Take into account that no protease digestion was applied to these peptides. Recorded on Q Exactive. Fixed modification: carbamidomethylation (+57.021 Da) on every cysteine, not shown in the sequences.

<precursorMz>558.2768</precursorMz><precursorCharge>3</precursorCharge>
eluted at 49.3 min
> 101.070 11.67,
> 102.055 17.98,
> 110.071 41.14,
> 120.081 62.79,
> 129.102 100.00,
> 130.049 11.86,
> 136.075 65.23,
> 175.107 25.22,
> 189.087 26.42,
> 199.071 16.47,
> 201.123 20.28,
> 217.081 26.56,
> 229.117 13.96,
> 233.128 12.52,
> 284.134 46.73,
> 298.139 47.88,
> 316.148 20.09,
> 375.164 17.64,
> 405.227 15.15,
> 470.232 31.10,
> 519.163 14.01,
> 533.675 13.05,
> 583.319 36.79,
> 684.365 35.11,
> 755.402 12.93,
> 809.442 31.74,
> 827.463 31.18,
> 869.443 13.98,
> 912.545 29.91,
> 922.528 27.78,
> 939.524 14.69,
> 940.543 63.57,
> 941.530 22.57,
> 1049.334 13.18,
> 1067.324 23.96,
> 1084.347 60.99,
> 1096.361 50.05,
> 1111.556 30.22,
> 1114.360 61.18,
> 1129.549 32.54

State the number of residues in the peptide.
15 residues long.

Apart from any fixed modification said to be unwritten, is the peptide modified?
No, none to report.

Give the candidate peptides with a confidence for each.
DTVVEPYNATLSVHQ
ID confidence: 99%

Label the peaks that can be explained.
y2 284.134, y4 470.232, y5 583.319, y6 684.365, y7 755.402, y8 869.443, y10 1129.549, b2 217.081, b3 316.148, y1-NH3 130.049, y10-H2O 1111.556, b2-H2O 199.071, b3-H2O 298.139, a2 189.087, internal PYN 375.164, immonium Q 101.070, immonium E 102.055, immonium H 110.071, immonium Y 136.075

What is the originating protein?
Tubulin beta-4A chain (Tubb4a, Q9D6F9), residues 177 to 191 (shared; other genes: 5).

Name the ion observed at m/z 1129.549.
Peak m/z 1129.549 -> y10: the last 10 residues (PYNATLSVHQ), charge 1+.

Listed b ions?
b2 and b3.

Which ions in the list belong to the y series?
y2, y4, y5, y6, y7, y8 and y10.